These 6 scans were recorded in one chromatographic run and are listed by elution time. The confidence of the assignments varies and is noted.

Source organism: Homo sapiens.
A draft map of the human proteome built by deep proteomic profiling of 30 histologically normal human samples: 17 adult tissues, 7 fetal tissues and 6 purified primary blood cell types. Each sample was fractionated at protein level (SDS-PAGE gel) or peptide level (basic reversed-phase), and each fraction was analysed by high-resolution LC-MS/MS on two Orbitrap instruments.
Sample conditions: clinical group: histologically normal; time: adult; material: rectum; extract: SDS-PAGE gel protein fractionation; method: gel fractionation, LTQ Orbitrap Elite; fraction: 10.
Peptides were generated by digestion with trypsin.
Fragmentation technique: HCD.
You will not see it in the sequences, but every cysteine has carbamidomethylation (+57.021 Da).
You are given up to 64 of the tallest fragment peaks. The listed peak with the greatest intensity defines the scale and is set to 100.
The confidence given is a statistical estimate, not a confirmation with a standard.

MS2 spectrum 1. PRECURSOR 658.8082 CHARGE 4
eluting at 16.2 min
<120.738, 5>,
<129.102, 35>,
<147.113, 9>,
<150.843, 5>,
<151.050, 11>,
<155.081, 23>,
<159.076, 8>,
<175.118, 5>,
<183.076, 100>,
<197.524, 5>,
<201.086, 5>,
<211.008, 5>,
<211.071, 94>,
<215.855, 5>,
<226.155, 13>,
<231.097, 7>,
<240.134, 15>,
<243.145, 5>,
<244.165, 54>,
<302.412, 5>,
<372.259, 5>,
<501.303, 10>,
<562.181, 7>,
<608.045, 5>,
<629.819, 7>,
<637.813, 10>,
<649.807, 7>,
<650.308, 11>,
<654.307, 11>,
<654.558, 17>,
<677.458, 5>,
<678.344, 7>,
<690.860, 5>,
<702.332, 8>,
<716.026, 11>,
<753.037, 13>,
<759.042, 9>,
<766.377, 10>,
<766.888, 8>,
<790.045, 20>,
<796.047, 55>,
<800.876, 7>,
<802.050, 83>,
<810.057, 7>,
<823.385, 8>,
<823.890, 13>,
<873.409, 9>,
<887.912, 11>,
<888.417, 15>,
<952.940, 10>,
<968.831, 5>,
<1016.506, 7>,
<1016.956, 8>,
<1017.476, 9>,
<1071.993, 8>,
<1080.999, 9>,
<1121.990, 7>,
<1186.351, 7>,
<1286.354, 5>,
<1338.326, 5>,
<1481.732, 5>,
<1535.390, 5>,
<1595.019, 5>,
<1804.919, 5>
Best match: (ac)-DAEENKKEDKEKEEEEEEKPK
Probability correct: 99%
Mods: acetylation on the N-terminus
Intensity explained: 47%
Protein match: Caldesmon (CALD1, Q05682)
Organism: Homo sapiens
Fragment ions:
* 129.102 = y1-H2O
* 147.113 = y1
* 201.086 = a2
* 211.071 = b2-H2O
* 226.155 = y2-H2O
* 243.145 = int(NK)
* 244.165 = y2
* 372.259 = y3
* 501.303 = y4
* 637.813 = y10++
* 654.307 = prec-H2O++++
* 654.558 = prec-NH3++++
* 702.332 = y11++
* 716.026 = y17+++
* 759.042 = y18+++
* 766.377 = y12++
* 802.050 = y19+++
* 823.890 = y13++
* 1016.506 = y16++
* 1017.476 = y8
* 1121.990 = b18-H2O++

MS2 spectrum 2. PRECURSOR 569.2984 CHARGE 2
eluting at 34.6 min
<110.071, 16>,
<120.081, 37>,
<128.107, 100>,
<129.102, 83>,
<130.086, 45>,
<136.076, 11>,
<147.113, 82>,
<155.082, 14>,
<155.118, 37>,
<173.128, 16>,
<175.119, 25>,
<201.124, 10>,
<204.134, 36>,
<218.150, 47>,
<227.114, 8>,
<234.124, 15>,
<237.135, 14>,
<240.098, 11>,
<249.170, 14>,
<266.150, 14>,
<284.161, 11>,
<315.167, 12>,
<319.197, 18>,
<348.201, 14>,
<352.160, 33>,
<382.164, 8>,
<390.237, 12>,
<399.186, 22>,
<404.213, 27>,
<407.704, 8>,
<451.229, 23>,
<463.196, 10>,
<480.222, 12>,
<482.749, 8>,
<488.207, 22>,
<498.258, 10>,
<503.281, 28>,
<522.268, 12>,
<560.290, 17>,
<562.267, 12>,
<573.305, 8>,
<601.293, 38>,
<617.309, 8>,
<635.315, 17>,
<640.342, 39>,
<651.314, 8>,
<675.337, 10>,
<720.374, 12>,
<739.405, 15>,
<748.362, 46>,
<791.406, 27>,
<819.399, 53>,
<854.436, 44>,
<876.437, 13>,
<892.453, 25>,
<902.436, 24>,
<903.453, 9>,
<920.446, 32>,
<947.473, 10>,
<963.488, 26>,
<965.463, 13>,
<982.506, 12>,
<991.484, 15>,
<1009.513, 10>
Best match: (ac)-LQDVHVAEGK
Probability correct: 99%
Mods: acetylation on the N-terminus
Intensity explained: 54%
Protein match: Myosin light chain kinase, smooth muscle (MYLK, Q15746)
Organism: Homo sapiens
Fragment ions:
* 110.071 = imm. H
* 128.107 = a1
* 129.102 = y1-H2O
* 130.086 = y1-NH3
* 147.113 = y1
* 204.134 = y2
* 237.135 = int(VH)
* 266.150 = b2-H2O
* 284.161 = b2
* 315.167 = y3-H2O
* 352.160 = int(DVH)
* 382.164 = b3-NH3
* 399.186 = b3
* 404.213 = y4
* 451.229 = int(DVHV)
* 480.222 = int(QDVH)
* 482.749 = y9-H2O++
* 498.258 = b4
* 503.281 = y5
* 560.290 = prec-H2O++
* 617.309 = b5-H2O
* 635.315 = b5
* 640.342 = y6
* 739.405 = y7
* 854.436 = y8
* 963.488 = a9
* 965.463 = y9-NH3
* 982.506 = y9
* 991.484 = b9

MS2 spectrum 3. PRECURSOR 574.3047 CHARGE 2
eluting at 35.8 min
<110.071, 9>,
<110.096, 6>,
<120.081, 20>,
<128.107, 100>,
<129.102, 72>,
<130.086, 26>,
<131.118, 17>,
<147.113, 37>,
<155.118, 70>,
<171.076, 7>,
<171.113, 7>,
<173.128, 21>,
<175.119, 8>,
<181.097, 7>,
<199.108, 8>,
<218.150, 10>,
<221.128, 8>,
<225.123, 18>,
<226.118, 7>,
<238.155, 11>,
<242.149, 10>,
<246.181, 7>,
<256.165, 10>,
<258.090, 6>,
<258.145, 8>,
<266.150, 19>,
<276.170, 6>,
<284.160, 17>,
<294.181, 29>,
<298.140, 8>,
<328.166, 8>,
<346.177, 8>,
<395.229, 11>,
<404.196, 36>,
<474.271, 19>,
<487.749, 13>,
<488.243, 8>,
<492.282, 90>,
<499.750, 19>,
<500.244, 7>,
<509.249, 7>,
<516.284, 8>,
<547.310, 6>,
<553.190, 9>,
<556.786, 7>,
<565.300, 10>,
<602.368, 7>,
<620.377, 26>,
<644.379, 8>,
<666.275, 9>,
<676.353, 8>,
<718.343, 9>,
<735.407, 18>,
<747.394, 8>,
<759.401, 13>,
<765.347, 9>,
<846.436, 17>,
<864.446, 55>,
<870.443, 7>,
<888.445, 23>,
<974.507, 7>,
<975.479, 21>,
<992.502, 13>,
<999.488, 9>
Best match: (ac)-LQEDKPTFK
Probability correct: 99%
Mods: acetylation on the N-terminus
Intensity explained: 61%
Protein match: Caldesmon (CALD1, Q05682)
Organism: Homo sapiens
Fragment ions:
* 120.081 = imm. F
* 128.107 = a1
* 129.102 = y1-H2O
* 130.086 = y1-NH3
* 147.113 = y1
* 171.113 = int(PT-CO)
* 181.097 = int(PT-H2O)
* 199.108 = int(PT)
* 256.165 = a2
* 266.150 = b2-H2O
* 276.170 = y2-H2O
* 284.160 = b2
* 294.181 = y2
* 328.166 = int(PTF-H2O)
* 346.177 = int(PTF)
* 395.229 = y3
* 474.271 = y4-H2O
* 487.749 = y8-H2O++
* 488.243 = y8-NH3++
* 492.282 = y4
* 565.300 = prec-H2O++
* 602.368 = y5-H2O
* 620.377 = y5
* 735.407 = y6
* 846.436 = y7-H2O
* 864.446 = y7
* 975.479 = y8-NH3
* 992.502 = y8

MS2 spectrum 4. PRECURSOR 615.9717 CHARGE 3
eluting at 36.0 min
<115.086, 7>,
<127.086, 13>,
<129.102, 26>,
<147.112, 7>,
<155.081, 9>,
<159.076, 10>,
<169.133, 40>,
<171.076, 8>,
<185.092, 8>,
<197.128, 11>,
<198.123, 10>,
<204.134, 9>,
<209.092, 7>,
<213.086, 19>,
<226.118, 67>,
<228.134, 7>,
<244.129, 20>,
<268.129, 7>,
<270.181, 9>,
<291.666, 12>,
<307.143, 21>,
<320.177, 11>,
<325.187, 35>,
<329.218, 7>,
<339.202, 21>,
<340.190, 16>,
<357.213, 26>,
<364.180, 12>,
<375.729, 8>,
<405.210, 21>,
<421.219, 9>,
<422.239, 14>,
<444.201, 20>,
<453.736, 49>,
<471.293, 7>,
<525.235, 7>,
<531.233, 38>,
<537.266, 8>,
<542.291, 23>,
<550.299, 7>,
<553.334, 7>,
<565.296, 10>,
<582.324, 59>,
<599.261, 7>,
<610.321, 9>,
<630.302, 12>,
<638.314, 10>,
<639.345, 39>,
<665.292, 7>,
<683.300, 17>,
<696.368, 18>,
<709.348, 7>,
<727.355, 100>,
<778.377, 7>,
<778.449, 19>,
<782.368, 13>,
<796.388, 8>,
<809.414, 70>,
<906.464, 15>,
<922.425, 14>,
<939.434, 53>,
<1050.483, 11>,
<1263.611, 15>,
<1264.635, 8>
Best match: DKLPQPVQPDPVSHCK at M+1
Probability correct: 80%
Other contenders: DKLPQPVQ(deam)PDPVSHCK (prob. 10%)
Protein match: Integrin beta-1 (ITGB1, P05556)
Organism: Homo sapiens
Fragment ions under the best match:
* 129.102 = y1-H2O
* 147.112 = y1
* 169.133 = int(PV-CO)
* 185.092 = int(PD-CO)
* 197.128 = int(PV)
* 213.086 = int(PD)
* 226.118 = b2-H2O
* 228.134 = int(VQ)
* 244.129 = b2
* 291.666 = b5++
* 307.143 = y2
* 325.187 = int(QPV)
* 329.218 = a3
* 339.202 = b3-H2O
* 340.190 = b6++
* 357.213 = b3
* 364.180 = y6++
* 421.219 = int(PVSH)
* 422.239 = int(PQPV)
* 444.201 = y3
* 531.233 = y4
* 537.266 = int(PVQPD)
* 550.299 = int(PQPVQ)
* 565.296 = b5-NH3
* 582.324 = b5
* 630.302 = y5
* 709.348 = y6-H2O
* 727.355 = y6
* 778.449 = b7
* 939.434 = y8
* 1263.611 = y11

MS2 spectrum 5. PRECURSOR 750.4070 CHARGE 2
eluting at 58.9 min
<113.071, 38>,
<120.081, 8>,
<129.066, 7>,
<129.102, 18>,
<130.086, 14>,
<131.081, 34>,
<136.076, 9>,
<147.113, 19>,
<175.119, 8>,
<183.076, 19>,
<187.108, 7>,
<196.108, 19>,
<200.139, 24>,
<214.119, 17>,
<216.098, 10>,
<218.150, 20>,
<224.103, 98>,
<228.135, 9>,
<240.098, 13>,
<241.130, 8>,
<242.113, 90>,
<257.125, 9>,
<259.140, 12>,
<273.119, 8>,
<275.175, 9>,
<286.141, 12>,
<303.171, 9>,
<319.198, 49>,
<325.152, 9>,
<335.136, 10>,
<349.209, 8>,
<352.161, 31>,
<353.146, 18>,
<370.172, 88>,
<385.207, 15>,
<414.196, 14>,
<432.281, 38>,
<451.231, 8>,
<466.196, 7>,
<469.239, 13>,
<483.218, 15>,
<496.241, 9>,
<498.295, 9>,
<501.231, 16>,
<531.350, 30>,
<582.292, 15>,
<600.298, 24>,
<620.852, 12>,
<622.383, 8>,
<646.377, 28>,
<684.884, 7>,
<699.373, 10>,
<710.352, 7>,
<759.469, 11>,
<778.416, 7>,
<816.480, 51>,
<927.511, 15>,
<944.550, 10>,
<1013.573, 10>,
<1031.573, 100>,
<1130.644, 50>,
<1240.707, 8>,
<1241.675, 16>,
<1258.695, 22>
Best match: (ac)-AQQVSQGLDVLTAK
Probability correct: 99%
Mods: acetylation on the N-terminus
Intensity explained: 72%
Protein match: Vinculin (VCL, P18206)
Organism: Homo sapiens
Fragment ions:
* 129.102 = y1-H2O
* 130.086 = y1-NH3
* 147.113 = y1
* 187.108 = int(VS)
* 200.139 = y2-H2O
* 214.119 = a2
* 216.098 = int(SQ)
* 218.150 = y2
* 224.103 = b2-H2O
* 228.135 = int(QV)
* 242.113 = b2
* 257.125 = int(QQ)
* 273.119 = int(SQG)
* 286.141 = int(GLD)
* 319.198 = y3
* 352.161 = b3-H2O
* 353.146 = b3-NH3
* 370.172 = b3
* 385.207 = int(GLDV)
* 414.196 = int(QGLD)
* 432.281 = y4
* 451.231 = b4-H2O
* 469.239 = b4
* 531.350 = y5
* 620.852 = y12-H2O++
* 646.377 = y6
* 684.884 = y13-H2O++
* 816.480 = y8
* 927.511 = y9-NH3
* 944.550 = y9
* 1031.573 = y10
* 1130.644 = y11
* 1241.675 = y12-NH3
* 1258.695 = y12

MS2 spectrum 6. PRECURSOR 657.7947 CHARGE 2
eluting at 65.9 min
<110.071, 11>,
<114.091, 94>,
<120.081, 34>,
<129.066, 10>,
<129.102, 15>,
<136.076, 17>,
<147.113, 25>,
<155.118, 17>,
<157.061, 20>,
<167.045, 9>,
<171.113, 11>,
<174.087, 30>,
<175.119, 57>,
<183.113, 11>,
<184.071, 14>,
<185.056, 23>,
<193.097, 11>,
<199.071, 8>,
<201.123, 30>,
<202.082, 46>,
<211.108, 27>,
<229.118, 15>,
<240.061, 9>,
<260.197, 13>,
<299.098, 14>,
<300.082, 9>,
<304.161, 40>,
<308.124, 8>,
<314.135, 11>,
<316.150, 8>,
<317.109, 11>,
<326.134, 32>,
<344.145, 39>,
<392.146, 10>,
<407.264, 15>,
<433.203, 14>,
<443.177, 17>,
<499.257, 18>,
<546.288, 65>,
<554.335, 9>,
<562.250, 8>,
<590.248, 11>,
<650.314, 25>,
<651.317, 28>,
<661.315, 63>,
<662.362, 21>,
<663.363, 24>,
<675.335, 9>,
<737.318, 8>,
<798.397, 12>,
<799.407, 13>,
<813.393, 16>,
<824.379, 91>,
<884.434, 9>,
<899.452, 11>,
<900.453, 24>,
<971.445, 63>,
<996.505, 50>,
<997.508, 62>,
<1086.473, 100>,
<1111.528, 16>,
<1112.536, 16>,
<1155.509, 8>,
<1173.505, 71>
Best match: (ac)-VSDFYDIEER
Probability correct: 99%
Mods: acetylation on the N-terminus
Intensity explained: 53%
Protein match: Myosin light chain kinase, smooth muscle (MYLK, Q15746)
Organism: Homo sapiens
Fragment ions:
* 114.091 = a1
* 120.081 = imm. F
* 136.076 = imm. Y
* 175.119 = y1
* 201.123 = a2
* 211.108 = b2-H2O
* 229.118 = b2
* 304.161 = y2
* 316.150 = a3
* 326.134 = b3-H2O
* 344.145 = b3
* 433.203 = y3
* 546.288 = y4
* 661.315 = y5
* 824.379 = y6
* 971.445 = y7
* 1086.473 = y8
* 1173.505 = y9